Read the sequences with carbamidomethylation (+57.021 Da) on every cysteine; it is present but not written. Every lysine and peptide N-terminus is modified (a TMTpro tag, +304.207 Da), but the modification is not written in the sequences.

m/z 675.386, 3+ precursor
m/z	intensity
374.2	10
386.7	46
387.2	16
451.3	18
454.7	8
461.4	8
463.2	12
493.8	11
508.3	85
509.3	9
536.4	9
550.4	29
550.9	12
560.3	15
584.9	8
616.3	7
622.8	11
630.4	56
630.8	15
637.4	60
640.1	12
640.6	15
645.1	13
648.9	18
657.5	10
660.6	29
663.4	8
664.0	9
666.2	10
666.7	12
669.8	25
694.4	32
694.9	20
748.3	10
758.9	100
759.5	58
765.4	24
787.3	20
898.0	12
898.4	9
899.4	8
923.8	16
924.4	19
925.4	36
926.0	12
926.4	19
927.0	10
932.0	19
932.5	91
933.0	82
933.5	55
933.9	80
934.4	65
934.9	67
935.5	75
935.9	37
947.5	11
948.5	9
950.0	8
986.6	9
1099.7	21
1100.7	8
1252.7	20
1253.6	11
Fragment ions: y1 +K (451.3), y2 +G (508.3), y3 +E (637.4), y4 +Q (765.4), y5 +C (925.4), y5 2+ (463.2), y8 +ITL (1252.7), b1 +R (461.4), b3 +PV (657.5), b4 2+ +D (386.7), b6 +IT (986.6), b6 2+ (493.8), b7 +L (1099.7), b7 2+ (550.4), b8 2+ +C (630.4), b9 2+ +Q (694.4), b10 2+ +E (758.9), b11 2+ +G (787.3), y2 iso1 (509.3), b7 iso1 (1100.7), y8 iso1 (1253.6)
Top candidate: RPVDITLCQEGK, probability 99%
Mods: only the fixed ones; Calculated mass: 2023.1381 Da; Bond coverage: 9 of 11; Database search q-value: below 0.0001; Neutral mass: 2023.136 Da; Residues whose order the peaks leave open: P2-V3, I5-T6

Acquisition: The specimen is from Streptomyces formicae. Digestion protease: trypsin. Run on Orbitrap Eclipse, fragmented with CID. Expect fragment mass errors of up to 0.5 m/z.